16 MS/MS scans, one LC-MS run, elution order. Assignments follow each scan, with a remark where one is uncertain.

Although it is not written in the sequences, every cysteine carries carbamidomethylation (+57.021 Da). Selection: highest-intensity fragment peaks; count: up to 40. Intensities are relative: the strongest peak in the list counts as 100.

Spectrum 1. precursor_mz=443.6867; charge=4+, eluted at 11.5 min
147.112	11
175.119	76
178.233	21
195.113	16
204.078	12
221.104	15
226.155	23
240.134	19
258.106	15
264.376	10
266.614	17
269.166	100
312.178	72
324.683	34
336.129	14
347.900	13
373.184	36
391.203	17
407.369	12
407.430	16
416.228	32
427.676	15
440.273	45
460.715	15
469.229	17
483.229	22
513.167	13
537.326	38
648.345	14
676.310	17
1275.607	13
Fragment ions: 175.119 -> y1+ | 221.104 -> b2-CH4SO+ | 226.155 -> internal PK | 269.166 -> y4++ | 312.178 -> y2+ | 324.683 -> y5-H2O++ | 336.129 -> b3-CH4SO+ | 391.203 -> y6++ | 440.273 -> y3+ | 469.229 -> y8-H3PO4++ | 537.326 -> y4+
ID: M[Oxidation]HDSHLSS[Phospho]DEPKHR, 45%; else M[Oxidation]HDSHLS[Phospho]SDEPKHR, 40%
Protein's organism: Mus musculus

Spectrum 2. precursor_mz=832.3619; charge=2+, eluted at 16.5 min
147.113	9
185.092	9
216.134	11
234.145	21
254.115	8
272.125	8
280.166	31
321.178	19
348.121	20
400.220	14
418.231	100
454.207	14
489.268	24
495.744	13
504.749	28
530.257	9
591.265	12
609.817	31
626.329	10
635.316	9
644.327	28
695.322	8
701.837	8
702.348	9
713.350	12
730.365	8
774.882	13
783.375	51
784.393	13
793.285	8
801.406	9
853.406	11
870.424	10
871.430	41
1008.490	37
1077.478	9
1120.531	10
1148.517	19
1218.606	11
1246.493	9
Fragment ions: 147.113 -> y1+ | 185.092 -> internal PS | 216.134 -> y2-H2O+ | 234.145 -> y2+ | 254.115 -> internal PSS-H2O | 272.125 -> internal PSS | 321.178 -> y3+ | 348.121 -> b3-H3PO4+ | 400.220 -> y4-H2O+ | 418.231 -> y4+ | 489.268 -> y5+ | 495.744 -> y10-H2O++ | 504.749 -> y10++ | 609.817 -> y12++ | 626.329 -> y6+ | 644.327 -> y13-H3PO4++ | 695.322 -> b6-H3PO4+ | 701.837 -> y14-H3PO4++ | 783.375 -> prec-H3PO4++ | 784.393 -> y8+ | 871.430 -> y9+ | 1008.490 -> y10+ | 1077.478 -> b10-H3PO4+ | 1148.517 -> b11-H3PO4+ | 1246.493 -> b11+
ID: YDS[Phospho]PLHSASHAPSSK, 99%
Theoretical neutral mass: 1662.7039 Da
Precursor mass error: +3.2 ppm
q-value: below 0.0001
Protein's organism: Mus musculus
Residues the ladder does not order: Y1-S3, P4-L5, A8-S9

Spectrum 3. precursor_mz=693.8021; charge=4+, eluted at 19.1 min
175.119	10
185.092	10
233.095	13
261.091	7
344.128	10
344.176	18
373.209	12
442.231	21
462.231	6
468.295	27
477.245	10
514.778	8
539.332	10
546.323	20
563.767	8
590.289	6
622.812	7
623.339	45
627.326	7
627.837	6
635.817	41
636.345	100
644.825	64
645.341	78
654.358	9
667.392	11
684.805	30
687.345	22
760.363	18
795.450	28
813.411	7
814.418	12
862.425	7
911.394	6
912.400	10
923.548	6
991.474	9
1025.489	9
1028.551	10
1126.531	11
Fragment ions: 175.119 -> y1+ | 344.176 -> y6++ | 462.231 -> y4+ | 590.289 -> y5+ | 636.345 -> b7-H2O+ | 654.358 -> b7+ | 687.345 -> y6+ | 1025.489 -> y10-H3PO4+
ID: AKPAAQSEEETATS[Phospho]PAAS[Phospho]PTPQSAER, 25%; else AKPAAQSEEETATS[Phospho]PAASPT[Phospho]PQSAER, 5%; else AKPAAQSEEET[Phospho]ATSPAAS[Phospho]PTPQSAER, 5%; else AKPAAQSEEETAT[Phospho]SPAAS[Phospho]PTPQSAER, 5%

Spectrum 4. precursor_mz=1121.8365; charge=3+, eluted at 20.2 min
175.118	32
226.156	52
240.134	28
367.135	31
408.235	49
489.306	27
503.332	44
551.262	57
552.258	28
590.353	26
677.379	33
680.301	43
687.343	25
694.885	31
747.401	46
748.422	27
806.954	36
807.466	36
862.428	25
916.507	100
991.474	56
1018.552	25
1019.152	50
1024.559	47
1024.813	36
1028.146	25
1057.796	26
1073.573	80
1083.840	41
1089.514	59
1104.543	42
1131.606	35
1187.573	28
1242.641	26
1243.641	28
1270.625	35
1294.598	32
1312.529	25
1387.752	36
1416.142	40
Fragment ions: 240.134 -> internal PAA | 367.135 -> internal NHD | 489.306 -> y4+ | 551.262 -> b5+ | 590.353 -> y5+ | 677.379 -> y6+ | 680.301 -> b6+ | 748.422 -> y7+ | 806.954 -> y15++ | 916.507 -> y9+ | 1131.606 -> y11+ | 1242.641 -> y12-NH3+ | 1243.641 -> y12-NH3+ isotope | 1387.752 -> y13+
ID: LANHDEGSDDEEEET[Phospho]PKKQNTPAASTTQLK, 45%; else LANHDEGS[Phospho]DDEEEETPKKQNTPAASTTQLK, 45%
Protein's organism: Mus musculus

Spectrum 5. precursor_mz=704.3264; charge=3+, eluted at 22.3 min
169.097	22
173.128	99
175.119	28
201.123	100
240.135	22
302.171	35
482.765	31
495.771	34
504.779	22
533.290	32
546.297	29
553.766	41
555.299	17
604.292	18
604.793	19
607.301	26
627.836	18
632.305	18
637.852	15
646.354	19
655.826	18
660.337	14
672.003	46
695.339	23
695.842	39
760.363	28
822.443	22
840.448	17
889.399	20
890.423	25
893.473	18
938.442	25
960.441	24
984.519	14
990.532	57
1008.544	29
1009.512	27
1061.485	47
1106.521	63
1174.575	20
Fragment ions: 175.119 -> y1+ | 240.135 -> b3-H3PO4+ | 632.305 -> y5+ | 760.363 -> y6+ | 889.399 -> y7+ | 960.441 -> y8+ | 1061.485 -> y9+ | 1174.575 -> y10+
ID: GIS[Phospho]GNGDKKITAEQEEAQR, 90%
Theoretical neutral mass: 2109.9692 Da
Precursor mass error: -5.6 ppm
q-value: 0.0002
Protein's organism: Mus musculus
Residues the ladder does not order: G1-K9, E15-Q18

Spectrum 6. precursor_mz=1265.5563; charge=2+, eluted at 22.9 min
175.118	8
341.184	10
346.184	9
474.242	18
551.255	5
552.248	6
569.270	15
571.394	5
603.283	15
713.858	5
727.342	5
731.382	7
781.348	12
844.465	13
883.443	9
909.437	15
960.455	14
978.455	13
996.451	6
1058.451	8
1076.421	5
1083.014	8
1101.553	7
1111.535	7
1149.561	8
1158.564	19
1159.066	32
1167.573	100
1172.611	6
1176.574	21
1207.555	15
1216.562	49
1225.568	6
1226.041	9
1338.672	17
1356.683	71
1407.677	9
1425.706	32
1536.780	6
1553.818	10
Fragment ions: 175.118 -> y1+ | 341.184 -> internal PDK | 346.184 -> y3+ | 474.242 -> y4+ | 569.270 -> b8-H3PO4+ | 603.283 -> y5+ | 731.382 -> y6+ | 781.348 -> b10-H3PO4+ | 844.465 -> y7+ | 883.443 -> y16-H3PO4++ | 909.437 -> b11-H3PO4+ | 1101.553 -> y9+ | 1172.611 -> y10+ | 1216.562 -> prec-H3PO4++ | 1338.672 -> y12-H2O+ | 1356.683 -> y12+ | 1425.706 -> y13-H3PO4+ | 1553.818 -> y14-H3PO4+
ID: LGTGGGGS[Phospho]PDKS[Phospho]PSAQELKEQGNR, 85%; else LGT[Phospho]GGGGSPDKS[Phospho]PSAQELKEQGNR, 10%
Theoretical neutral mass: 2529.0898 Da
Precursor mass error: +3.3 ppm
Protein's organism: Mus musculus
Residues the ladder does not order: L1-S12, P13-S14, Q16-E17, G22-N23

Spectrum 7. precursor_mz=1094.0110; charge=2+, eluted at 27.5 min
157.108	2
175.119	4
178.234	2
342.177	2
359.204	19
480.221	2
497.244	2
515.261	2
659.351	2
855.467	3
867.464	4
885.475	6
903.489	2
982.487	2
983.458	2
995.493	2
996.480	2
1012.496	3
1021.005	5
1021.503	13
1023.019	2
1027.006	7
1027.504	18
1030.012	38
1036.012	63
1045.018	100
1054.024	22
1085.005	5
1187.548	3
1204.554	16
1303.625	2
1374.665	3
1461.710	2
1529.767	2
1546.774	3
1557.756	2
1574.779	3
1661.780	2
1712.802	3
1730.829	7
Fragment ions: 157.108 -> y1-H2O+ | 175.119 -> y1+ | 342.177 -> y3-NH3+ | 359.204 -> y3+ | 515.261 -> y5-H3PO4+ | 659.351 -> b6+ | 885.475 -> y9-H3PO4+ | 983.458 -> y9+ | 1045.018 -> prec-H3PO4++ | 1085.005 -> prec-H2O++ | 1204.554 -> b11+ | 1303.625 -> b12+ | 1374.665 -> b13+ | 1461.710 -> b14+ | 1557.756 -> b15-NH3+ | 1574.779 -> b15+ | 1730.829 -> b17-H3PO4+
ID: RQSSVTSQSQDVASLSS[Phospho]PSR, 80%; else RQSSVTSQSQDVASLS[Phospho]SPSR, 10%
Protein's organism: Mus musculus

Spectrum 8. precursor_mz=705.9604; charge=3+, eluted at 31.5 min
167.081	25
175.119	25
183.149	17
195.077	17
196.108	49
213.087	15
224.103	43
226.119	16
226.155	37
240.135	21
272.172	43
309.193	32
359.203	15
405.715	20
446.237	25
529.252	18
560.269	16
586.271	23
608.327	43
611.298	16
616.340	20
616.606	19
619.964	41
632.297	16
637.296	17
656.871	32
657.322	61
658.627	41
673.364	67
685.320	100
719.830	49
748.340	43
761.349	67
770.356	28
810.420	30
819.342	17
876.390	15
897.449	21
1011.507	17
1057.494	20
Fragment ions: 175.119 -> y1+ | 359.203 -> y3+ | 405.715 -> y8++ | 446.237 -> y4+ | 529.252 -> y10++ | 586.271 -> y11++ | 616.340 -> y6+ | 616.606 -> y17+++ | 673.364 -> y7+ | 685.320 -> y13++ | 719.830 -> y14-H3PO4++ | 770.356 -> y15-H3PO4++ | 810.420 -> y8+ | 819.342 -> y15++ | 897.449 -> y9+ | 1057.494 -> y10+
ID: TS[Phospho]PLTS[Phospho]PTNCSHGGLSPSR, 85%; else T[Phospho]SPLTS[Phospho]PTNCSHGGLSPSR, 10%
Theoretical neutral mass: 2114.8494 Da
Precursor mass error: +4.7 ppm
Protein's organism: Mus musculus
Residues the ladder does not order: T1-S2, P3-L4, T5-S6, P7-T8, G14-L15, P17-S18

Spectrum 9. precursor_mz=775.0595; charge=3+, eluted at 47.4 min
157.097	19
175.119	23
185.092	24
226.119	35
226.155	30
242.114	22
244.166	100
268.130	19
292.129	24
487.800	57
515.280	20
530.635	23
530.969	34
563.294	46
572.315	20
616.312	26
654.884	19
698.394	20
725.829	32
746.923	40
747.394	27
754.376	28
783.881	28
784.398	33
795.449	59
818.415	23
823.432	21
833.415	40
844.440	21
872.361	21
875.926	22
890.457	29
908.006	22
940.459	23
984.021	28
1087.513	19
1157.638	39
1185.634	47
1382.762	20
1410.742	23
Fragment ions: 226.155 -> y2-H2O+ | 242.114 -> b3-H2O+ | 244.166 -> y2+ | 783.881 -> y15++ | 833.415 -> y16++ | 844.440 -> b9+
ID: ATSPSTLVSTGPSSRS[Phospho]PATTLPK, 25%; else ATSPSTLVSTGPSSRSPAT[Phospho]TLPK, 10%; else ATSPSTLVSTGPSSRSPATT[Phospho]LPK, 10%

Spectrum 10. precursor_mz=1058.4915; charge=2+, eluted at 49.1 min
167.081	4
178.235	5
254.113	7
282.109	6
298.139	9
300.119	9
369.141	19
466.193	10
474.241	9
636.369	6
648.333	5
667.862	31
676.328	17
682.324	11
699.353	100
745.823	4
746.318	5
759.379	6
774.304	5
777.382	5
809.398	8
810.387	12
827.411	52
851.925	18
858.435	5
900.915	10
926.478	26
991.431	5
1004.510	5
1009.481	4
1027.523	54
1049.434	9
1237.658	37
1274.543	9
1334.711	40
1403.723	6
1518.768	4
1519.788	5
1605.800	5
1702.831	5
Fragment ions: 282.109 -> internal PSD-H2O | 298.139 -> b3-H2O+ | 300.119 -> internal PSD | 474.241 -> y4+ | 636.369 -> internal PPITVQ | 667.862 -> y12++ | 682.324 -> y6-NH3+ | 699.353 -> y6+ | 810.387 -> y7-NH3+ | 827.411 -> y7+ | 851.925 -> y16-H3PO4++ | 900.915 -> y16++ | 926.478 -> y8+ | 1027.523 -> y9+ | 1237.658 -> y11+ | 1334.711 -> y12+ | 1403.723 -> y13-H3PO4+ | 1518.768 -> y14-H3PO4+ | 1605.800 -> y15-H3PO4+ | 1702.831 -> y16-H3PO4+
ID: DSLPSDS[Phospho]PPITVQPQANNR, 90%; else DSLPS[Phospho]DSPPITVQPQANNR, 5%
Theoretical neutral mass: 2114.9634 Da
Precursor mass error: +2.4 ppm
Protein's organism: Mus musculus
Residues the ladder does not order: D1-L3, P4-S7, P9-I10, P14-Q15, A16-R19

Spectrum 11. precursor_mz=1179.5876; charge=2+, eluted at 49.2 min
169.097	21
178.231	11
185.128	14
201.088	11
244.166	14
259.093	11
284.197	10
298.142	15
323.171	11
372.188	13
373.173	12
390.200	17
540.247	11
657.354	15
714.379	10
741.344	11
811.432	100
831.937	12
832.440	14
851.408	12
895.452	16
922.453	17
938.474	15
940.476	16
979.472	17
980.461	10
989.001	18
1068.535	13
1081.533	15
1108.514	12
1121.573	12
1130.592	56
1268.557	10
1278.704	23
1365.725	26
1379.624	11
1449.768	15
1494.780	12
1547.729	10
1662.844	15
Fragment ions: 169.097 -> internal PA | 185.128 -> b2+ | 201.088 -> internal AE | 284.197 -> b3+ | 298.142 -> internal PAE | 323.171 -> internal PGPA | 372.188 -> y3-H2O+ | 373.173 -> y3-NH3+ | 390.200 -> y3+ | 657.354 -> y6+ | 714.379 -> y7+ | 811.432 -> y8+ | 831.937 -> y16++ | 832.440 -> y16++ isotope | 851.408 -> b17++ | 895.452 -> b10-H3PO4+ | 922.453 -> y9-H2O+ | 938.474 -> y19-H3PO4++ | 940.476 -> y9+ | 989.001 -> y20-H3PO4++ | 1130.592 -> prec-H3PO4++ | 1278.704 -> y12+ | 1365.725 -> y13+ | 1449.768 -> b15-H3PO4+ | 1494.780 -> y14+ | 1547.729 -> b15+
ID: ALVTSGS[Phospho]PAESPLKEPGPAVQDK, 70%; else ALVTS[Phospho]GSPAESPLKEPGPAVQDK, 25%
Protein's organism: Mus musculus

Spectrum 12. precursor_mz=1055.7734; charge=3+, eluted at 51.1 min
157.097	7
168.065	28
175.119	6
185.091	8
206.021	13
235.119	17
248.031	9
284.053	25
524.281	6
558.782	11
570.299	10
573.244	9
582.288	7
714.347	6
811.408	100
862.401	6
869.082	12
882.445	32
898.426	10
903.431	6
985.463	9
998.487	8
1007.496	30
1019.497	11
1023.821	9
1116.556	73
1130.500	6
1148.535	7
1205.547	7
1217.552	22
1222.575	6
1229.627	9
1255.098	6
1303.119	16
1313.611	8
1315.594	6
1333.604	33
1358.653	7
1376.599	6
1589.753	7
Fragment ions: 175.119 -> y1+ | 903.431 -> y7+
ID: GLKEGINPGYDDYADS[Phospho]DEDQHDAYLER, 25%; else GLKEGINPGY[Phospho]DDYADSDEDQHDAYLER, 20%; else GLKEGINPGYDDY[Phospho]ADSDEDQHDAYLER, 15%

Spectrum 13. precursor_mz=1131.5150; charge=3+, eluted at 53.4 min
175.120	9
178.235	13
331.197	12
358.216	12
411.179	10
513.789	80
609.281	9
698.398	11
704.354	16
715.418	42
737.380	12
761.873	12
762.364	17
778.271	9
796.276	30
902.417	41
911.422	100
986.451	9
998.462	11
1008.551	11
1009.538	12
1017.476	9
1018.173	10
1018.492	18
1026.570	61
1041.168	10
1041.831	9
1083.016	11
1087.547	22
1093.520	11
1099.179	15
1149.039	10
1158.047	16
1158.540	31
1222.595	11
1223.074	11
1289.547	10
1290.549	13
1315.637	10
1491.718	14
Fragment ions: 175.120 -> y1+ | 358.216 -> y6++ | 411.179 -> internal SHW | 513.789 -> y9++ | 609.281 -> internal PTSHW | 698.398 -> y6-NH3+ | 704.354 -> y12++ | 715.418 -> y6+ | 761.873 -> y13++ | 902.417 -> y16-H2O++ | 911.422 -> y16++ | 1008.551 -> y9-H2O+ | 1009.538 -> y9-NH3+ | 1017.476 -> y18++ | 1026.570 -> y9+ | 1149.039 -> y21-H2O++ | 1158.047 -> y21++ | 1158.540 -> y21++ isotope | 1290.549 -> b24-H3PO4++
ID: SSS[Phospho]PTSHWKPLAPDPSDDEHDPVDSISRPR, 40%; else S[Phospho]SSPTSHWKPLAPDPSDDEHDPVDSISRPR, 15%; else SS[Phospho]SPTSHWKPLAPDPSDDEHDPVDSISRPR, 10%; else SSSPTS[Phospho]HWKPLAPDPSDDEHDPVDSISRPR, 10%

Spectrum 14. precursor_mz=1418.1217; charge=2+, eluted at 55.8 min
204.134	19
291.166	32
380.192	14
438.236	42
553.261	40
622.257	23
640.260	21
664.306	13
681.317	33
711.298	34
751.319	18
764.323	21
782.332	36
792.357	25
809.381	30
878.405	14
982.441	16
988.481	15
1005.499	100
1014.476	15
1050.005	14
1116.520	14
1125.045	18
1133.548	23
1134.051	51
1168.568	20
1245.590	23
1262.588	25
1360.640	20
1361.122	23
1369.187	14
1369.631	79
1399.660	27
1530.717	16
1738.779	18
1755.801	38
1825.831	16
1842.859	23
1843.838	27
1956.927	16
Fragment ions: 204.134 -> y2+ | 291.166 -> y3+ | 438.236 -> y4+ | 553.261 -> y5+ | 640.260 -> b7-H3PO4+ | 664.306 -> y6-NH3+ | 681.317 -> y6+ | 711.298 -> b8-H3PO4+ | 751.319 -> internal PQMHQE | 782.332 -> b9-H3PO4+ | 792.357 -> y7-NH3+ | 809.381 -> y7+ | 878.405 -> y15++ | 982.441 -> b11-H3PO4+ | 988.481 -> y9-NH3+ | 1005.499 -> y9+ | 1116.520 -> y10-H2O+ | 1125.045 -> y21-NH3++ | 1133.548 -> y21++ | 1134.051 -> y21++ isotope | 1245.590 -> y11-NH3+ | 1262.588 -> y11+ | 1399.660 -> y12+ | 1530.717 -> y13+ | 1738.779 -> y15-NH3+ | 1755.801 -> y15+ | 1825.831 -> y16-NH3+ | 1842.859 -> y16+
ID: TEGDS[Phospho]PAAALSPQMHQEPVQQDFSGK, 75%; else T[Phospho]EGDSPAAALSPQMHQEPVQQDFSGK, 20%
Protein's organism: Mus musculus

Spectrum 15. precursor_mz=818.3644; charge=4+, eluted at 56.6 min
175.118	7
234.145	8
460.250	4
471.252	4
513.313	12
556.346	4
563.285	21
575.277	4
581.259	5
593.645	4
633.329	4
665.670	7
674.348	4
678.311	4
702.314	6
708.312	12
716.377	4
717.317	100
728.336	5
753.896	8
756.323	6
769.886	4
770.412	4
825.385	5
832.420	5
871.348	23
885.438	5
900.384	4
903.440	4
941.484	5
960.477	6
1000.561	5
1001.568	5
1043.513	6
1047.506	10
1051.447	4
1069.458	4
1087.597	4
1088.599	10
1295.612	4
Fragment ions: 175.118 -> y1+ | 513.313 -> y4+ | 717.317 -> b7+ | 770.412 -> y6+ | 885.438 -> y7+ | 900.384 -> b9-H3PO4+ | 1043.513 -> y9+
ID: GDADTRTNS[Phospho]PDLDSQSLSLSSGTDQEPLQR, 25%; else GDADTRTNSPDLDSQSLS[Phospho]LSSGTDQEPLQR, 5%; else GDADTRTNSPDLDSQSLSLS[Phospho]SGTDQEPLQR, 5%; else GDADTRTNSPDLDSQS[Phospho]LSLSSGTDQEPLQR, 5%

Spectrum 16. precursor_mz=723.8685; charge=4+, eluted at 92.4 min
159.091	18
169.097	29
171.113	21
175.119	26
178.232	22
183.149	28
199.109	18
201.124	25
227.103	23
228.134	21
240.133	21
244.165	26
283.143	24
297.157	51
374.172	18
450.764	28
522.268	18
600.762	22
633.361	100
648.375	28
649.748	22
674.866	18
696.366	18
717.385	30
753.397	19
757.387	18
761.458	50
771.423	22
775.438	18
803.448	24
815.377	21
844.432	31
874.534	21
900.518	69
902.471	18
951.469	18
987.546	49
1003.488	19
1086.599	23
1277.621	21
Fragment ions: 169.097 -> b2-H3PO4+ | 240.133 -> b3-H3PO4+ | 297.157 -> internal PAQ | 374.172 -> internal PEF | 450.764 -> y8++ | 633.361 -> y5+ | 717.385 -> b8-H3PO4+ | 815.377 -> b8+ | 900.518 -> y8+ | 987.546 -> y9+ | 1086.599 -> y10+
ID: VS[Phospho]ASPPPVTASTPAQFTSVSPAVPEFLK, 35%; else VSAS[Phospho]PPPVTASTPAQFTSVSPAVPEFLK, 30%; else VSASPPPVTAST[Phospho]PAQFTSVSPAVPEFLK, 10%; else VSASPPPVTAS[Phospho]TPAQFTSVSPAVPEFLK, 5%

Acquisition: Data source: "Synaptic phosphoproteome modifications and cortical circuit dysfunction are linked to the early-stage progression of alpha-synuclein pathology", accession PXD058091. The specimen is from Mus musculus. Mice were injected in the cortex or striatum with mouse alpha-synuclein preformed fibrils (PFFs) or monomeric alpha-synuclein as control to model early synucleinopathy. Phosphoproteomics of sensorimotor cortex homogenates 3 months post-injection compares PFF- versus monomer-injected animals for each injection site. Enzymatic digestion was performed using trypsin. Tandem mass spectra were obtained on Orbitrap Fusion Lumos by means of HCD fragmentation.